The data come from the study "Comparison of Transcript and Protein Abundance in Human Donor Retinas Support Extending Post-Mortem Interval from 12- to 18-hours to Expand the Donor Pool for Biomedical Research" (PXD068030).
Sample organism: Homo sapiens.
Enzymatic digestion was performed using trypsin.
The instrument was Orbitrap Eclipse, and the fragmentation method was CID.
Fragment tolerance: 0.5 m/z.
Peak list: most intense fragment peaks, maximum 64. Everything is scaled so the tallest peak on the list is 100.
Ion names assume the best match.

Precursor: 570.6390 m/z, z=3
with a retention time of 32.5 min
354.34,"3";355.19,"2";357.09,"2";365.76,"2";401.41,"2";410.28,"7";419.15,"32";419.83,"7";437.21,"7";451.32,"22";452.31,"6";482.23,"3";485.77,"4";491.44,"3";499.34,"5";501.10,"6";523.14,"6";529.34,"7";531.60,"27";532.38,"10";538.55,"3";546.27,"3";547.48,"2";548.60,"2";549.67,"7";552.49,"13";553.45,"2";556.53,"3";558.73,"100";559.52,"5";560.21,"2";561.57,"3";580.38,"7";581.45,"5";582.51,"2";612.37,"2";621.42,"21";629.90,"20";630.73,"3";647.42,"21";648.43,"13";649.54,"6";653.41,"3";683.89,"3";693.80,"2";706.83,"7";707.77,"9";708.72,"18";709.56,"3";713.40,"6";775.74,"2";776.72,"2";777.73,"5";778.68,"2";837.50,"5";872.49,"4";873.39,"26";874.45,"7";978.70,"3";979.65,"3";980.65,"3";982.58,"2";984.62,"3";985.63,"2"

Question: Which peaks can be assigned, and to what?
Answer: [(451.32, "y1 +K[TMTpro]"), (552.49, "y2 +T"), (653.41, "y3 +T"), (837.50, "y5 +PS"), (419.15, "y5++"), (713.40, "b4"), (873.39, "b5 +C[Carbamidomethyl]"), (621.42, "b9-H2O++"), (452.31, "y1 M+1"), (553.45, "y2 M+1"), (874.45, "b5 M+1")]

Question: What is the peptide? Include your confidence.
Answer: {"[TMTpro]-YSSAC[Carbamidomethyl]PSTTK[TMTpro]": "firm"}

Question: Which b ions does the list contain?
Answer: b4 and b5.

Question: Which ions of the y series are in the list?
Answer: y1, y2, y3 and y5.

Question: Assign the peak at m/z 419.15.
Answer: You are looking at y5++ at m/z 419.15, which corresponds to the last 5 residues (PSTTK), charge 2+.

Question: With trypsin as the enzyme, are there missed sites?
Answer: No.